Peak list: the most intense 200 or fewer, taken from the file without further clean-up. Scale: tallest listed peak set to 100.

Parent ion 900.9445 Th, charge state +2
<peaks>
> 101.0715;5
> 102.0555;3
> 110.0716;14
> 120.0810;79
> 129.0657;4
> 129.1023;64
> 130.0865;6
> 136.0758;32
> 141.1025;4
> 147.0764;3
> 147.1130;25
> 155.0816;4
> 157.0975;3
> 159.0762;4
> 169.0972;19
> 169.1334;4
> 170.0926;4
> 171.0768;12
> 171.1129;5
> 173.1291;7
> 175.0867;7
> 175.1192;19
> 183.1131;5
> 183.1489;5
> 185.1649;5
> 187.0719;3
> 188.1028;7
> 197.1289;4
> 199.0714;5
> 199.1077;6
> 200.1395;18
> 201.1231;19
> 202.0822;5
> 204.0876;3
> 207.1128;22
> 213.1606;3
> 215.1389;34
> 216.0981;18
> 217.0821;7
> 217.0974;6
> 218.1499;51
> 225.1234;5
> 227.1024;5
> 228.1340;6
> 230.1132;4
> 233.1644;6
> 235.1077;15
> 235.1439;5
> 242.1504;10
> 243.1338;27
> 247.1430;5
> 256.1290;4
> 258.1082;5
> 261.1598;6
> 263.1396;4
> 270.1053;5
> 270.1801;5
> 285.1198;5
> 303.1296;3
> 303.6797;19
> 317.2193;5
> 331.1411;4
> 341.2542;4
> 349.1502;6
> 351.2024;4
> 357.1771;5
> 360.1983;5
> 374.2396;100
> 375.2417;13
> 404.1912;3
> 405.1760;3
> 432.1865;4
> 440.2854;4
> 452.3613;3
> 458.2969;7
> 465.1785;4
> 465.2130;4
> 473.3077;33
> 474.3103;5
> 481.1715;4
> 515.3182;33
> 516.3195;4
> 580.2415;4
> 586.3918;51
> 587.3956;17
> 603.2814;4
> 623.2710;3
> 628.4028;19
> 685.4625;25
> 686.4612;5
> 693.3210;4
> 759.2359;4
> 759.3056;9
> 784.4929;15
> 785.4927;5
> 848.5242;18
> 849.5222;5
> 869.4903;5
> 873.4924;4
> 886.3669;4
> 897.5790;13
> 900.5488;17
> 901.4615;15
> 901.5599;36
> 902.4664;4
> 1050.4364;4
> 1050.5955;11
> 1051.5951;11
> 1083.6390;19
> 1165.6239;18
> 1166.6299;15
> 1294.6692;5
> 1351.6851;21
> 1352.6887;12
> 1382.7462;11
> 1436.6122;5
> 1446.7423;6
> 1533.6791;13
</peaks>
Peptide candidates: {"FSNTGEDW[Oxidation]YVLVGVAK": "90%"}
Explained intensity: 59%; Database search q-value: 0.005; Protein: Splicing factor 3B subunit 3 (SF3B3, Q15393); Residues: 896-911; Measured neutral mass: 1799.874 Da
Peak assignments: 102.0555: immonium E, 120.0810: immonium F, 129.1023: y1-18, 130.0865: y1-17, 136.0758: immonium Y, 147.1130: y1, 157.0975: internal VG, 159.0762: internal TG, 171.1129: internal VA, 185.1649: internal VL-28, 187.0719: internal GE, 188.1028: internal NT-28, 200.1395: y2-18, 201.1231: y2-17, 202.0822: internal SN, 207.1128: a2, 213.1606: internal VL, 216.0981: internal NT, 217.0974: b2-18, 218.1499: y2, 228.1340: internal GVA, 235.1077: b2, 235.1439: internal YV-28, 263.1396: internal YV, 270.1801: internal LVG, 285.1198: internal SNT-18, 303.1296: internal SNT, 317.2193: y3, 331.1411: b3-18, 349.1502: b3, 374.2396: y4, 375.2417: y4 iso1, 432.1865: b4-18, 465.2130: internal W[Oxidation]YV, 473.3077: y5, 474.3103: y5 iso1, 481.1715: internal DW[Oxidation]Y, 580.2415: internal DW[Oxidation]YV, 586.3918: y6, 587.3956: y6 iso1, 685.4625: y7, 686.4612: y7 iso1, 848.5242: y8, 849.5222: y8 iso1, 1050.5955: y9, 1051.5951: y9 iso1, 1165.6239: y10, 1166.6299: y10 iso1, 1294.6692: y11, 1351.6851: y12, 1352.6887: y12 iso1

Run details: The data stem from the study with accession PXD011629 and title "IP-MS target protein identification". Recorded for this sample: material: SDS-PAGE gel band of immunoprecipitate; treatment: immunoprecipitation with monoclonal antibody; extract: antibody pull-down, in-gel digest. Enzyme used for proteolysis: trypsin. Method used for fragmentation: HCD.